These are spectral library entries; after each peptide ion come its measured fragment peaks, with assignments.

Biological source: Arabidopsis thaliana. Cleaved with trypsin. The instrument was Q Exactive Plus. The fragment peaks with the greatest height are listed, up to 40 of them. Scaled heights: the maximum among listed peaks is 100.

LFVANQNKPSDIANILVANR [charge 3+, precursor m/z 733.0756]
* 1282.712 <70.9> y12
* 1265.685 <9.9> y12-NH3
* 1214.613 <9.3> b11
* 1172.646 <13.5>
* 1042.596 <11.4>
* 1041.619 <15.1>
* 983.591 <10.9> y9
* 969.037 <20.8> y18++
* 954.464 <10.6>
* 928.528 <48.3>
* 927.526 <24.8>
* 919.499 <19.0> b17++
* 883.981 <11.0> y16++
* 870.516 <36.1> y8
* 857.491 <26.1>
* 856.493 <20.4>
* 799.478 <39.4> y7
* 770.479 <11.8>
* 769.458 <11.7>
* 685.432 <22.7> y6
* 613.364 <9.9>
* 572.351 <91.6> y5
* 500.285 <16.6>
* 459.266 <46.5> y4
* 424.153 <17.9>
* 360.230 <16.3> b3
* 360.190 <21.6>
* 300.119 <9.9> PSD internal
* 293.113 <45.8>
* 284.196 <9.0> LVA internal
* 265.117 <13.2>
* 261.159 <100.0> b2
* 243.145 <8.0> b2-H2O
* 243.108 <9.8> NQ internal
* 233.165 <81.4> a2
* 217.136 <8.6>
* 200.139 <8.3>
* 199.180 <8.1>
* 175.119 <26.9> y1
* 171.113 <10.2> VA internal
Posterior probability: 99%

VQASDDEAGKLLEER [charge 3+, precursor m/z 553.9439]
* 915.527 <28.6> y8
* 904.484 <13.3>
* 844.489 <34.4> y7
* 788.457 <27.9>
* 772.369 <31.7> y14-NH3++
* 743.374 <29.3>
* 716.848 <62.6> y13++
* 692.384 <16.9>
* 681.331 <27.6> y12++
* 659.370 <38.9> y5
* 644.305 <45.8>
* 630.382 <100.0>
* 616.317 <13.2>
* 546.287 <19.4> y4
* 533.330 <13.8>
* 531.219 <25.4>
* 452.741 <13.1>
* 434.260 <34.8>
* 402.176 <14.5>
* 395.174 <13.2>
* 321.176 <33.6>
* 316.113 <14.6> DEA internal
* 315.695 <38.3>
* 304.161 <29.2> y2
* 245.076 <14.2>
* 228.134 <47.5> b2
* 211.107 <28.2> b2-NH3
* 201.123 <14.1>
* 197.128 <36.4>
* 175.119 <32.3> y1
* 169.133 <28.2>
* 159.112 <13.5>
* 157.133 <22.4>
* 147.113 <25.0>
* 136.075 <36.1>
* 130.086 <17.0>
* 130.065 <19.4>
* 129.102 <59.4>
* 120.081 <29.0>
* 117.102 <39.3>
Posterior probability: 99%